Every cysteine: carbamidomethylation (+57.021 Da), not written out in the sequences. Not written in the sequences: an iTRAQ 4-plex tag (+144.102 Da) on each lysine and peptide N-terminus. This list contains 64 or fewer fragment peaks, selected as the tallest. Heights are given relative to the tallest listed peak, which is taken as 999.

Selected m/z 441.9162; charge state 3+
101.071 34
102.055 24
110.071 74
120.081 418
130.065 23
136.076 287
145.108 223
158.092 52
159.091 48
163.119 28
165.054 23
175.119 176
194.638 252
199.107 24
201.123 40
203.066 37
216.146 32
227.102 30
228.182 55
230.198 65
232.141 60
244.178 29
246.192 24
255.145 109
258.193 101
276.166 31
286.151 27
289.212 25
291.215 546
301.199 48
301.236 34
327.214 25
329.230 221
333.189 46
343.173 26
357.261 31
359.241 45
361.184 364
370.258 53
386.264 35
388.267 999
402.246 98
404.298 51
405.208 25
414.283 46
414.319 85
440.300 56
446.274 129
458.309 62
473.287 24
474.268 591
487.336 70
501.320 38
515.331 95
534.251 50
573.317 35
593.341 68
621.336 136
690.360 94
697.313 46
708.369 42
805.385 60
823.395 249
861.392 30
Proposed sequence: SELFSDLPK
Confidence: firm, 99%
Matched intensity: 63%
Cleavages seen: 8 of 8
Organism: Mus musculus
Matched peaks:
m/z 102.055: E immonium
m/z 120.081: F immonium
m/z 145.108: whole tag
m/z 194.638: y2++
m/z 203.066: int(SD)
m/z 232.141: b1+
m/z 291.215: y1+
m/z 333.189: a2+
m/z 343.173: b2-H2O+
m/z 361.184: b2+
m/z 370.258: y2-H2O+
m/z 388.267: y2+
m/z 446.274: a3+
m/z 474.268: b3+
m/z 593.341: a4+
m/z 621.336: b4+
m/z 690.360: b5-H2O+
m/z 708.369: b5+
m/z 805.385: b6-H2O+
m/z 823.395: b6+

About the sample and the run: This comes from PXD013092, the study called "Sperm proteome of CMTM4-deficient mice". Organism(s): Mus musculus. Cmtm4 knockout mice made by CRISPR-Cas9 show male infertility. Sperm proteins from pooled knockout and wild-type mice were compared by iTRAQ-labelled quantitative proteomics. Recorded for this sample: material: sperm; itraq mix: Cmtm4 knockout and wild type. Digestion of the proteins employed trypsin. Instrument: Q Exactive.